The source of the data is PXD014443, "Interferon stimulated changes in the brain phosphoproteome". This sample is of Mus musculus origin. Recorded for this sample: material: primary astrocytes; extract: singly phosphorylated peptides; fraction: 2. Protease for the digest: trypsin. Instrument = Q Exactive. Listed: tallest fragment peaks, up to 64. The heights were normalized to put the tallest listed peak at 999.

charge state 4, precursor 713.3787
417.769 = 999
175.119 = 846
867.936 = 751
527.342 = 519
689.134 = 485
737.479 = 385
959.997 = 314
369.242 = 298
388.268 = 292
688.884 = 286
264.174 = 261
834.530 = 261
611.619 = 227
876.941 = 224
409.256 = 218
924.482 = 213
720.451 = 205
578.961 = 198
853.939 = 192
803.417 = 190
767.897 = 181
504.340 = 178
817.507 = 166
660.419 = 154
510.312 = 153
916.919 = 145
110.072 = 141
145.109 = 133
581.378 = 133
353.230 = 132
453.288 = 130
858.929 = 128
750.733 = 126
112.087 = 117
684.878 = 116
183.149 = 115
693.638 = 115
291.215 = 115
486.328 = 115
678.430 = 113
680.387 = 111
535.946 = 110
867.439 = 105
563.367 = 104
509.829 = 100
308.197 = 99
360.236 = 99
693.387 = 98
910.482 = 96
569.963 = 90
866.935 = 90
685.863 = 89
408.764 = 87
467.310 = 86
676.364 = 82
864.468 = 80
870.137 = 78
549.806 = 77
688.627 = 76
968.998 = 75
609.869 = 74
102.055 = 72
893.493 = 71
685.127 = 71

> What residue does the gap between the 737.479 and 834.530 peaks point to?
The step is 97.051; proline (P) has residue mass 97.053 and matches it.

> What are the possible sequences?
[iTRAQ4plex]-SK[iTRAQ4plex]PYESSQRNS[Phospho]AEIAPPLPVRR - 85%; or [iTRAQ4plex]-SK[iTRAQ4plex]PYES[Phospho]SQRNSAEIAPPLPVRR - 5%; or [iTRAQ4plex]-SK[iTRAQ4plex]PYESS[Phospho]QRNSAEIAPPLPVRR - 5%
The peaks do not settle the modification site.

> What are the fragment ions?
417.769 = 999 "y7 2+"
175.119 = 846 "y1"
867.936 = 751 "b13-H3PO4 2+"
527.342 = 519 "y4"
689.134 = 485 "p-H3PO4 4+ 13C"
737.479 = 385 "y6"
959.997 = 314 "b15-H3PO4 2+"
369.242 = 298 "y6 2+"
388.268 = 292 "n/a"
688.884 = 286 "p-H3PO4 4+"
264.174 = 261 "y4 2+"
834.530 = 261 "y7"
611.619 = 227 "b13 3+"
876.941 = 224 "n/a"
409.256 = 218 "y7-NH3 2+"
924.482 = 213 "b14-H3PO4 2+"
720.451 = 205 "y6-NH3"
578.961 = 198 "n/a"
853.939 = 192 "n/a"
803.417 = 190 "b12-H3PO4 2+"
767.897 = 181 "b11-H3PO4 2+"
504.340 = 178 "b2"
817.507 = 166 "y7-NH3"
660.419 = 154 "int(PPLPVR)"
510.312 = 153 "y4-NH3"
916.919 = 145 "b13 2+"
110.072 = 141 "n/a"
145.109 = 133 "intact tag"
581.378 = 133 "n/a"
353.230 = 132 "int(PVR)"
453.288 = 130 "y8 2+"
858.929 = 128 "n/a"
750.733 = 126 "n/a"
112.087 = 117 "immonium R-NH3"
684.878 = 116 "n/a"
183.149 = 115 "n/a"
693.638 = 115 "n/a"
291.215 = 115 "n/a"
486.328 = 115 "b2-H2O"
678.430 = 113 "n/a"
680.387 = 111 "n/a"
535.946 = 110 "n/a"
867.439 = 105 "n/a"
563.367 = 104 "int(PLPVR)"
509.829 = 100 "y9 2+"
308.197 = 99 "int(PPL)"
360.236 = 99 "n/a"
693.387 = 98 "n/a"
910.482 = 96 "n/a"
569.963 = 90 "n/a"
866.935 = 90 "n/a"
685.863 = 89 "n/a"
408.764 = 87 "n/a"
467.310 = 86 "n/a"
676.364 = 82 "b9 2+"
864.468 = 80 "n/a"
870.137 = 78 "n/a"
549.806 = 77 "n/a"
688.627 = 76 "n/a"
968.998 = 75 "n/a"
609.869 = 74 "y11 2+"
102.055 = 72 "immonium E"
893.493 = 71 "b5"
685.127 = 71 "n/a"